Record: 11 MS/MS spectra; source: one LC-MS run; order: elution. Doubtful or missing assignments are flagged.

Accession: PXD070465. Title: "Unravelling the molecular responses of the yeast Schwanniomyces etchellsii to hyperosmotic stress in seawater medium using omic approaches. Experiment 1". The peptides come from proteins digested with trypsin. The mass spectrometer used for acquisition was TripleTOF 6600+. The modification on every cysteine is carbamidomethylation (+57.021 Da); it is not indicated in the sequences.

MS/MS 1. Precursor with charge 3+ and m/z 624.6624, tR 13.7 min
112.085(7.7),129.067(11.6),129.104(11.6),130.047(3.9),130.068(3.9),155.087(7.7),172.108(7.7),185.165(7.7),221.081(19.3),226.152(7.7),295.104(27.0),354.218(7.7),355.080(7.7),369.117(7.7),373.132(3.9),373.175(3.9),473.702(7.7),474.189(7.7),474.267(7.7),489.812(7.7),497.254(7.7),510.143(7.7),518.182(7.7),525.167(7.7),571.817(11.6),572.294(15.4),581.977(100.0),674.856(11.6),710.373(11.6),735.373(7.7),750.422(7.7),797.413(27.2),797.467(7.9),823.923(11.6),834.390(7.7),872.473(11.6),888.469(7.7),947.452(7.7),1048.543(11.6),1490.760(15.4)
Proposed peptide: GAPGVAADVSHIPTHSTVR 0.90
Modifications: none | Error: +0.2 ppm | Bonds covered: 6 of 18 | Order not fixed by the main ion series: G1-A2, G4-V5, D8-I12, P13-R19
Annotated peaks: {"y7": 797.413, "y12²⁺": 674.856, "y13²⁺": 710.373, "y14": 1490.760, "y16²⁺": 823.923, "y17²⁺": 872.473, "y17³⁺": 581.977, "b2": 129.067, "int ADVS": 373.175}

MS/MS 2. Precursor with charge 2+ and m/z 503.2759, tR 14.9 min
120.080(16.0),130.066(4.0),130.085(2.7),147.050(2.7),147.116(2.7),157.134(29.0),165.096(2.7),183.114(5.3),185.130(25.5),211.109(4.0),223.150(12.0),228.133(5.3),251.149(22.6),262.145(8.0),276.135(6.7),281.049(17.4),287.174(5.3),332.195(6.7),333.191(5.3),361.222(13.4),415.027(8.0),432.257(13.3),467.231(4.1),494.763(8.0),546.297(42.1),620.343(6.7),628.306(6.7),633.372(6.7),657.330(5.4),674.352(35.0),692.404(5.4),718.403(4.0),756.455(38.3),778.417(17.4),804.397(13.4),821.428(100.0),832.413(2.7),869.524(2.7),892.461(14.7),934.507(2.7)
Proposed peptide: ALFQNAVSR 0.99
Modifications: none | Error: -3.1 ppm | Bonds covered: 6 of 8 | Order not fixed by the main ion series: V7-R9
Annotated peaks: {"y3": 361.222, "y4": 432.257, "y5": 546.297, "y6": 674.352, "y7": 821.428, "y8": 934.507, "b2": 185.130, "b3": 332.195, "y6-NH3": 657.330, "y7-NH3": 804.397, "b6-NH3": 628.306, "a2": 157.134, "precursor-NH3²⁺": 494.763, "int FQ": 276.135, "immonium F": 120.080}

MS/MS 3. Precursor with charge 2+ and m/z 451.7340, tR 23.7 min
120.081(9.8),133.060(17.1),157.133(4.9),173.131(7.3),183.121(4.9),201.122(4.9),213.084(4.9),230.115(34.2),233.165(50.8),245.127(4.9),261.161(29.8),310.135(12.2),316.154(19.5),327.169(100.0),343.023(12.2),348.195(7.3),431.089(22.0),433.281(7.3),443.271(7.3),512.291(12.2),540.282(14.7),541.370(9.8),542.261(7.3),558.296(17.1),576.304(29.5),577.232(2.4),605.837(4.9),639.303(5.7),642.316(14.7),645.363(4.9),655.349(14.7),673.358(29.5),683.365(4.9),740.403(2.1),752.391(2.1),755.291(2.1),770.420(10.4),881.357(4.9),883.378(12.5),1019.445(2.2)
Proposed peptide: FLSIDPPN 0.99
Modifications: none | Error: -1.2 ppm | Bonds covered: 5 of 7 | Order not fixed by the main ion series: F1-L2, I4-D5
Annotated peaks: {"y1": 133.060, "y2": 230.115, "y3": 327.169, "y6": 642.316, "b2": 261.161, "b3": 348.195, "b5": 576.304, "b6": 673.358, "b7": 770.420, "y2-NH3": 213.084, "y3-NH3": 310.135, "b4-H2O": 443.271, "b5-H2O": 558.296, "b6-H2O": 655.349, "b7-H2O": 752.391, "a2": 233.165, "a6": 645.363, "int SID": 316.154, "immonium F": 120.081}

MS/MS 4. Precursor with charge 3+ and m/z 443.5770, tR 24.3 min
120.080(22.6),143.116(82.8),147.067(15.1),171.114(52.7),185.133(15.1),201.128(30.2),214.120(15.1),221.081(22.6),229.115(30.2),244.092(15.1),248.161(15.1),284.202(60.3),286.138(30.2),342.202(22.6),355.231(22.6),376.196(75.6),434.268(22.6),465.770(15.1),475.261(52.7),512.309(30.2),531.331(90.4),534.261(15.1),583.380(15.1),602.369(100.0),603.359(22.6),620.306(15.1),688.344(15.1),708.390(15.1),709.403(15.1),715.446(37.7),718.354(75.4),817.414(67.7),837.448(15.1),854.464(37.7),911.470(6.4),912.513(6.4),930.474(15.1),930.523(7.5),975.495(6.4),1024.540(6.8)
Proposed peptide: GIDIIVNEVSNR 0.99
Modifications: none | Error: -0.3 ppm | Bonds covered: 6 of 11 | Order not fixed by the main ion series: G1-I2, N7-E8, S10-R12
Annotated peaks: {"y3": 376.196, "y4": 475.261, "y6": 718.354, "y7": 817.414, "b2": 171.114, "b3": 286.138, "b5": 512.309, "b8": 854.464, "b7-NH3": 708.390, "b8-NH3": 837.448, "a2": 143.116, "int VN": 214.120, "int NE": 244.092, "int IDI": 342.202}

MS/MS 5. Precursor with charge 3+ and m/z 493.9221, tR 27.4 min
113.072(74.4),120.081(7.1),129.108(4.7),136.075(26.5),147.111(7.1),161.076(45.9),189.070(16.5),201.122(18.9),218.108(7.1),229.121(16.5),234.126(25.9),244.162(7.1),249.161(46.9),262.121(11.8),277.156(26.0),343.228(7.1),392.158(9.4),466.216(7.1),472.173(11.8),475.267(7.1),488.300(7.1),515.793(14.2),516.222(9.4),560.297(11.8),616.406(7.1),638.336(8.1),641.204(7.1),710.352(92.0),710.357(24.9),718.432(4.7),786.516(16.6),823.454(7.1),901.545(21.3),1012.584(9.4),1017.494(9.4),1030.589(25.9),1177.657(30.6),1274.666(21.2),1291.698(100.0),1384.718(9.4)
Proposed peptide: GMNFEDGLDLLKK 0.99
Modifications: none | Error: +0.4 ppm | Bonds covered: 7 of 12 | Order not fixed by the main ion series: G1-M2, G7-L8, D9-K12
Annotated peaks: {"y1": 147.111, "y5": 616.406, "y7": 786.516, "y8": 901.545, "y9": 1030.589, "y9²⁺": 515.793, "y10": 1177.657, "y11": 1291.698, "b2": 189.070, "y9-H2O": 1012.584, "y11-NH3": 1274.666, "a2": 161.076, "immonium F": 120.081}

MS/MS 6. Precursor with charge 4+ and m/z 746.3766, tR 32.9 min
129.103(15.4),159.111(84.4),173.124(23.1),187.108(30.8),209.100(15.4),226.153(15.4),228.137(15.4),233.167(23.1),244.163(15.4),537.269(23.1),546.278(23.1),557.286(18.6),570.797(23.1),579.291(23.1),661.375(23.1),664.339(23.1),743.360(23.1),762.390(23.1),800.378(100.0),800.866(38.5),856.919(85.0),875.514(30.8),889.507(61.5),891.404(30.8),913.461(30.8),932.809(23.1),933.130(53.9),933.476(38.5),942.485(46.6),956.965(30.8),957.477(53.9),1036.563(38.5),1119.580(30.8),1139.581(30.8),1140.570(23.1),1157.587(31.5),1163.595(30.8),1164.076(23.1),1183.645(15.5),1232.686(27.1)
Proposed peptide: SVNEVKGEVQSLLDDDAFFPKPYQTR 0.90
Modifications: none | Error: +0.1 ppm | Bonds covered: 9 of 25 | Order not fixed by the main ion series: S1-V2, N3-V9, D14-A17, F19-K21, P22-R26
Annotated peaks: {"y5": 664.339, "y8": 1036.563, "y9": 1183.645, "y13²⁺": 800.378, "y14²⁺": 856.919, "y15²⁺": 913.461, "y16²⁺": 956.965, "y24³⁺": 932.809, "b2": 187.108, "b9": 942.485, "b11": 1157.587, "b11²⁺": 579.291, "b11-H2O": 1139.581, "b11-NH3": 1140.570, "a2": 159.111, "int PK": 226.153, "int VQ": 228.137}

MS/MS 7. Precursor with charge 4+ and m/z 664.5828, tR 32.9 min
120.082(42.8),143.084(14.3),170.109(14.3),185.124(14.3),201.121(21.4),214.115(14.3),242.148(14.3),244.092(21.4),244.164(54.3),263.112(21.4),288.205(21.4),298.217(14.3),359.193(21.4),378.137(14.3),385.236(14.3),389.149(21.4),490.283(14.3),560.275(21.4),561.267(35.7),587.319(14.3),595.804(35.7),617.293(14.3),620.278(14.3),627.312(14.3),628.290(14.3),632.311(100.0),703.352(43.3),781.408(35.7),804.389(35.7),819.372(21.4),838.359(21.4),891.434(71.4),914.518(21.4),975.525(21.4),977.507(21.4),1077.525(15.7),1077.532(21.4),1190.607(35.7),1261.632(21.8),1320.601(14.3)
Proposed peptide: ALISADKASFGEALQDFSTAAAMDPK 0.90
Modifications: none | Error: +4.6 ppm | Bonds covered: 10 of 25 | Order not fixed by the main ion series: A1-I3, S4-E12, L14-F17, A22-M23, P25-K26
Annotated peaks: {"y2": 244.164, "y3": 359.193, "y5": 561.267, "y6": 632.311, "y7": 703.352, "y8": 804.389, "y9": 891.434, "b3": 298.217, "b12": 1190.607, "b12²⁺": 595.804, "b13": 1261.632, "int IS": 201.121, "int LQ": 242.148, "int QD": 244.092, "int AAMD": 389.149, "immonium F": 120.082}

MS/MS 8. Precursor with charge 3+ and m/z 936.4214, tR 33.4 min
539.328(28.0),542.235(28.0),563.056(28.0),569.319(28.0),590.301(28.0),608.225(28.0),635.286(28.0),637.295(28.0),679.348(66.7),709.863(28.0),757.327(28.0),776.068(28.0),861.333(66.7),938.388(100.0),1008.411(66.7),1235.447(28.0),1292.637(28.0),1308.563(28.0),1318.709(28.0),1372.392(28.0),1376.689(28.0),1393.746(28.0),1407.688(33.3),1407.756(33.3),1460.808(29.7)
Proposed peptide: YTDQPEGFWFEDETGNVICTATVK 0.60
Annotated peaks: {"y6": 679.348, "y12": 1292.637, "y13": 1407.688, "b8": 938.388}

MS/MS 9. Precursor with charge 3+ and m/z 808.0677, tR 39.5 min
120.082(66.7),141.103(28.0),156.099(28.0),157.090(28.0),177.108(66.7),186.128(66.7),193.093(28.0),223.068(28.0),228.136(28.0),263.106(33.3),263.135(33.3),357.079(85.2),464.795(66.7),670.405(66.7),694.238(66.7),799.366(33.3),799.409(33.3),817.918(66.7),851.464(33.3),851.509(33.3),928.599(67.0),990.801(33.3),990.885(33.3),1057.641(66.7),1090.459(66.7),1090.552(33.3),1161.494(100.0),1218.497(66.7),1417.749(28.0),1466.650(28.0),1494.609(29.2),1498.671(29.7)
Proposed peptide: DPYHDVFTDAGFEPTFIPLLK 0.90
Modifications: none | Error: -3.3 ppm | Bonds covered: 5 of 20 | Order not fixed by the main ion series: D1-D9, P14-K21
Annotated peaks: {"y8": 928.599, "y8²⁺": 464.795, "y9": 1057.641, "b9": 1090.459, "b10": 1161.494, "b11": 1218.497, "b13": 1494.609, "immonium F": 120.082}

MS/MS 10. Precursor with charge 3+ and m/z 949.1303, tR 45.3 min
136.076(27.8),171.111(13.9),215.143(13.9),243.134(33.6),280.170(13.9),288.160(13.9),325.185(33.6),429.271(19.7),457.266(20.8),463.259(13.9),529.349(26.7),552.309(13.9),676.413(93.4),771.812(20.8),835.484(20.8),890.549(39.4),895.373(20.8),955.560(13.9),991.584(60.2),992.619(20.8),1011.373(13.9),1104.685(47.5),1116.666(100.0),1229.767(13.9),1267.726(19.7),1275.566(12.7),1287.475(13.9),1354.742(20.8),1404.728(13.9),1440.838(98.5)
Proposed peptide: SSLYVDDDGPPEDTSYLTTIFQLIR 0.90
Modifications: none | Error: -0.5 ppm | Bonds covered: 8 of 24 | Order not fixed by the main ion series: S1-L3, Y4-D8, G9-S15, T19-I20, Q22-R25
Annotated peaks: {"y4": 529.349, "y5": 676.413, "y7": 890.549, "y8": 991.584, "y9": 1104.685, "y10": 1267.726, "b3": 288.160, "b8": 895.373, "int LTTI": 429.271, "int SLYV": 463.259, "immonium Y": 136.076}

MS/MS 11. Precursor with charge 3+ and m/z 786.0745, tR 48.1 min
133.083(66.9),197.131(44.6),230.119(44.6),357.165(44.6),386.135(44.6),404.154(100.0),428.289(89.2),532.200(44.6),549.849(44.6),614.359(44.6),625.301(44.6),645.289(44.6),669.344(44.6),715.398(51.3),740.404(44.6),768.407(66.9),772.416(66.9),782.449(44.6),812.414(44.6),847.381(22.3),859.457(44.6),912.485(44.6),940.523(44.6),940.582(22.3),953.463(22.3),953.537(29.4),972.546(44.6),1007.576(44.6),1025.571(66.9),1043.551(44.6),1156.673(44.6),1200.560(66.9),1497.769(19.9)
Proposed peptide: [Acetyl]-METQIQQAVEIALSGTADPALK 0.90
Modifications: acetylation on the N-terminus | Error: +1.1 ppm | Bonds covered: 10 of 21 | Order not fixed by the main ion series: M1-T3, Q6-E10, I11-A12, A17-D18, P19-K22
Annotated peaks: {"y4": 428.289, "y6": 614.359, "y7": 715.398, "y8": 772.416, "y9": 859.457, "y10": 972.546, "y12": 1156.673, "b3": 404.154, "b4": 532.200, "b5": 645.289, "b10": 1200.560, "b13": 1497.769, "y11-H2O": 1025.571, "b3-H2O": 386.135}